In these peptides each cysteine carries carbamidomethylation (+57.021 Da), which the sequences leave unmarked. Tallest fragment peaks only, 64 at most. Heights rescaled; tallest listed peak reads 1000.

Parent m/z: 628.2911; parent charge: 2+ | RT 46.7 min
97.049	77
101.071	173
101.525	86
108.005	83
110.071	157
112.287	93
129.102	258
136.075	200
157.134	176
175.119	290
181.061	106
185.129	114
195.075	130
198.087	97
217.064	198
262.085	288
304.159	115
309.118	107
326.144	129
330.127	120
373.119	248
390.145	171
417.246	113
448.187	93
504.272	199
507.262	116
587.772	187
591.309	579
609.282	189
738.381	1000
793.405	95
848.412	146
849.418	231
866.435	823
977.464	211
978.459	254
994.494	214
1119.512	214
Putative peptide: M(ox)NQQFSSLER
Reliability: 0.99
Theoretical neutral mass: 1254.5663 Da; Share of listed intensity explained: 64%; Bond coverage: 8 of 9; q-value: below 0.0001; Residues whose order the peaks leave open: M1-N2
Peak assignments:
y(1)	175.119
y(2)	304.159
y(3)	417.246
y(4)	504.272
y(5)	591.309
y(6)	738.381
y(7)	866.435
y(8)	994.494
b(2)	262.085
b(3)	390.145
y(7)-NH3	849.418
y(8)-NH3	977.464
b(2)-CH4SO	198.087
b(3)-CH4SO	326.144
b(3)-NH3	373.119
immonium Q	101.071
y(8)-NH3 13C	978.459

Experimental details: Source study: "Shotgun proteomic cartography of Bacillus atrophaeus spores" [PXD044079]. Origin (species): Bacillus atrophaeus ATCC 9372. Recorded for this sample: strain: ATCC 9372; material: spores; extract: SDS-PAGE single band, trypsin digest. Protease: trypsin. Mass spectrometer: Q Exactive HF.